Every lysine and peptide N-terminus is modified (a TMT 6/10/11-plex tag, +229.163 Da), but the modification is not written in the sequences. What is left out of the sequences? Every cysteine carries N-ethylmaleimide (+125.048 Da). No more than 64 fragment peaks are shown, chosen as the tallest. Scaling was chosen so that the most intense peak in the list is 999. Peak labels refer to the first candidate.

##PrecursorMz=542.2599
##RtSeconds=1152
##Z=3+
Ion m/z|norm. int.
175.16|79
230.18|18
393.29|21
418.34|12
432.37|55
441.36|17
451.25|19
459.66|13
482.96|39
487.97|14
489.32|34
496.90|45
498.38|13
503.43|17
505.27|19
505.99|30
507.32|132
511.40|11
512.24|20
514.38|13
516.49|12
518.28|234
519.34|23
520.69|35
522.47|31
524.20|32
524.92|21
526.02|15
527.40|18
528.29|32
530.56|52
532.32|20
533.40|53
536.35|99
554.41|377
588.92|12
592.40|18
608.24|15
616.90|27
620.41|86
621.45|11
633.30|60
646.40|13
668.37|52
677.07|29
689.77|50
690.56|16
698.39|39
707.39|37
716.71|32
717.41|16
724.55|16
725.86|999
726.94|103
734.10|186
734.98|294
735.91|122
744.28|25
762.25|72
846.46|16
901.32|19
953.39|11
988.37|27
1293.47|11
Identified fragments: 725.86 (b9++), 554.41 (b7++), 518.28 (y3), 507.32 (b2), 536.35 (prec-H2O+++), 620.41 (b3), 175.16 (y1), 762.25 (y5), 633.30 (y4), 432.37 (b5++), 668.37 (b8++), 496.90 (b6++), 707.39 (b4), 489.32 (b2-H2O), 988.37 (y7-NH3), 616.90 (y9++), 744.28 (y5-H2O), 519.34 (y3 iso1), 393.29 (b1), 621.45 (b3 iso1)
Peptide matches:
#1 YNISREDCDR - 0.99
Error: +4.0 ppm; Explained intensity: 61%; Cleavages seen: 9 of 9; Protein match: 3-ketoacyl-CoA thiolase, mitochondrial (Acaa2, Q8BWT1); Residues: 172-181; Protein's organism: Mus musculus; Precursor neutral mass: 1623.758 Da; Order not shown by the fragments: none

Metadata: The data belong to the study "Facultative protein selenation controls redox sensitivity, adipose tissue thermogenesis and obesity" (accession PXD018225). The sample analysed here came from Mus musculus. The proteins had been digested by trypsin. Mass spectrometer LTQ Orbitrap Velos, fragmentation CID. The fragment scans are low resolution (about ±0.5 m/z).